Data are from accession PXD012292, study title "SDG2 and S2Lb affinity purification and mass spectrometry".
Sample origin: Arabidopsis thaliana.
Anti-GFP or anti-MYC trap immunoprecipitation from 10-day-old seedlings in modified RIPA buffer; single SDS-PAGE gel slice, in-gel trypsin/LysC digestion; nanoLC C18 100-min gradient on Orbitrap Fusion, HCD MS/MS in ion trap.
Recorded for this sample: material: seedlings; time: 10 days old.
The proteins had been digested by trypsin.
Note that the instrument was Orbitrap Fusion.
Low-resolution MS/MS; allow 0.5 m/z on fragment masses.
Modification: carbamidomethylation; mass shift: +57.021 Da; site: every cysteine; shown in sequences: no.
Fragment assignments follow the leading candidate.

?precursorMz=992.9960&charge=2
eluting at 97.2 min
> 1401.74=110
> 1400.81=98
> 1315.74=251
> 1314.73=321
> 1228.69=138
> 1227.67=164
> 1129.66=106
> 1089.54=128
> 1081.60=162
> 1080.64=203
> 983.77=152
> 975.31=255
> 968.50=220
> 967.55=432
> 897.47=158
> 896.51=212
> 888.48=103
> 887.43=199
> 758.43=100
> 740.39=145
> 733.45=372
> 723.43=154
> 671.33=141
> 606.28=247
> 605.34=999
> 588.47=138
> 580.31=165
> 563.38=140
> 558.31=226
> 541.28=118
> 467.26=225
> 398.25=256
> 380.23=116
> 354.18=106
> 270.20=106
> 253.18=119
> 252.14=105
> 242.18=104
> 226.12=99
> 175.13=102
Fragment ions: {"a_2": 242.18, "b_2-18": 252.14, "b_2-17": 253.18, "b_2": 270.20, "b_3-18": 380.23, "b_3": 398.25, "b_4-17": 541.28, "b_4": 558.31, "y_6": 605.34, "y_6 isotope": 606.28, "b_5": 671.33, "y_7": 733.45, "b_6-18": 740.39, "b_6": 758.43, "b_7-18": 887.43, "y_8": 896.51, "y_9": 967.55, "y_9 isotope": 968.50, "y_10": 1080.64, "y_10 isotope": 1081.60, "b_9": 1089.54, "y_11": 1227.67, "y_11 isotope": 1228.69, "y_12": 1314.73, "y_12 isotope": 1315.74}
Proposed sequence: (+42.01)-QVQCISFIAYKPPSFTG
ID confidence: probable, 85%
Alternative assignments: something else [unlikely, 15%]
Modifications: acetylation on the N-terminus
Formula: C92H137N21O26S
Mass error: +0.5 ppm
Share of listed intensity explained: 73%
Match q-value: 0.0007
Measured neutral mass: 1983.977 Da
Order not fixed by the main ion series: Q1-V2, P12-G17